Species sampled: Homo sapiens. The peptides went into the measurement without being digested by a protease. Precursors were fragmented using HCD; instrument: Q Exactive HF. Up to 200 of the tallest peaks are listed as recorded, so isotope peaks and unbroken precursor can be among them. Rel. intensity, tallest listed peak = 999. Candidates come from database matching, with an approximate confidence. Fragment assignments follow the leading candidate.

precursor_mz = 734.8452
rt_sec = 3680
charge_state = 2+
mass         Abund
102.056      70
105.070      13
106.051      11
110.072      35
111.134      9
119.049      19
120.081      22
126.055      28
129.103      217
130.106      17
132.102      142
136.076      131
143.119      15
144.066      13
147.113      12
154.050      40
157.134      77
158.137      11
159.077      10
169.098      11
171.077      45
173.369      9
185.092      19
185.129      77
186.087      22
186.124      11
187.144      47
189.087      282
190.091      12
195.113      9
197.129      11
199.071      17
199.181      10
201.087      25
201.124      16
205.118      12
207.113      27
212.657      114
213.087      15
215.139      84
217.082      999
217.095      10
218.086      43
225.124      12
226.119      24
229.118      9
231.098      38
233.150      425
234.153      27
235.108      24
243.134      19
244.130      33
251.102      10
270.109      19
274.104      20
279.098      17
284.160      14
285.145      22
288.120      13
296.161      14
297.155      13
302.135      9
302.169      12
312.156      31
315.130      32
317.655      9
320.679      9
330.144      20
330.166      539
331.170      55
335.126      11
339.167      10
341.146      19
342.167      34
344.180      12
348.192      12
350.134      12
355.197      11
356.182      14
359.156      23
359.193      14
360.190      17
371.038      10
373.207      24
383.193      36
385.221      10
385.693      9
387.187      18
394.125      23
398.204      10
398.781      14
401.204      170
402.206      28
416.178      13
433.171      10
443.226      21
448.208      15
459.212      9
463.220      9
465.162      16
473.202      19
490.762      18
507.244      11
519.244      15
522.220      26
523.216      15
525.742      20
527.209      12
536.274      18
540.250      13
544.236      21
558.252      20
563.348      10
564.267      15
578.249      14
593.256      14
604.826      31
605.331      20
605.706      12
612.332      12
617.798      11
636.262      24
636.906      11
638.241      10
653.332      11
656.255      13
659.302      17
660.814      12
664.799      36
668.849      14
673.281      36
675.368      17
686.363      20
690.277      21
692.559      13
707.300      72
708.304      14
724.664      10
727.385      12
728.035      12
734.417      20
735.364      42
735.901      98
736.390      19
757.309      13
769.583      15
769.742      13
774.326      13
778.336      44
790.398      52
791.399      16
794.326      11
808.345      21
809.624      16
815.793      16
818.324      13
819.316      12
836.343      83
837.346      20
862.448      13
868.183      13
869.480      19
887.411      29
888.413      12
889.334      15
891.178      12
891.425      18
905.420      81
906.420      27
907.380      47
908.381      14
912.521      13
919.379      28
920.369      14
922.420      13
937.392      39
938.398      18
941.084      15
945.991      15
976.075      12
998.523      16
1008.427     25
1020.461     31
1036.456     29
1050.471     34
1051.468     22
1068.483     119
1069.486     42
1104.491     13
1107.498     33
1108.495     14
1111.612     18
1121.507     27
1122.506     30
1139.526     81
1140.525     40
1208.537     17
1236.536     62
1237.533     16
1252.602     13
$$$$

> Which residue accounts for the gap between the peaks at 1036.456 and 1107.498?
Difference 71.042, in line with alanine (A) (residue mass 71.037).

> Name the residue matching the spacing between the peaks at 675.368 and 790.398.
Here the gap is 115.030, a match for aspartate (D) with its residue mass of 115.027.

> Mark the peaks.
b2 (217.082), b3 (330.166), y2 (233.150), a2 (189.087), b4 (401.204), y1 (132.102), immonium Y (136.076), y9 (1068.483), y2-H2O (215.139), y10 (1139.526), y8 (905.420), int(LA) (185.129), int(LA-CO) (157.134), immonium E (102.056), b11 (1236.536), b3 M+1 (331.170), y7 (790.398), b2 M+1 (218.086), y9 M+1 (1069.486), y10 M+1 (1140.525), int(ET) (231.098), b4-H2O (383.193), y9-H2O (1050.471), b10 (1107.498), int(DK) (244.130), int(NAE) (315.130), b3-H2O (312.156), y10-NH3 (1122.506), b9 (1036.456), y8-H2O (887.411), b4 M+1 (402.206), y8 M+1 (906.420), y2 M+1 (234.153), int(AY-CO) (207.113), y10-H2O (1121.507), int(YDDK) (522.220), int(AE) (201.087), int(AY) (235.108), a4 (373.207), int(YDD) (394.125), int(DDK) (359.156), int(NA) (186.087), y9-H2O M+1 (1051.468), int(KNAE) (443.226), y9-H2O++ (525.742), int(DDKN) (473.202), int(EL) (243.134), y7-NH3++ (387.187), a5 (536.274), int(YD) (279.098), y6 (675.368), b2-H2O (199.071), a11 (1208.537), y7 M+1 (791.399), b11 M+1 (1237.533), int(AYDD) (465.162), b5 (564.267), int(ET-H2O) (213.087), b10 M+1 (1108.495), y11 (1252.602), b8 (922.420), int(NAET) (416.178), a2 M+1 (190.091), int(AYD) (350.134), y8-H2O M+1 (888.413), int(EL-H2O) (225.124), y3-H2O (344.180), a3 (302.169), int(LAY) (348.192), b7 (794.326), int(LA-CO) M+1 (158.137), y11-H2O++ (617.798), int(YD-CO) (251.102), int(AET) (302.135), int(LAYD) (463.220)

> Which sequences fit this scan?
SELAYDDKNAETL
Probability: 99%

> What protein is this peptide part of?
Sal-like protein 3 (SALL3, Q9BXA9), residues 781 to 793.

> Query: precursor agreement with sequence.
The theoretical m/z is 734.8437, which gives an error of +2.0 ppm.

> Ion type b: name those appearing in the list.
b2, b3, b4, b5, b7, b8, b9, b10 and b11.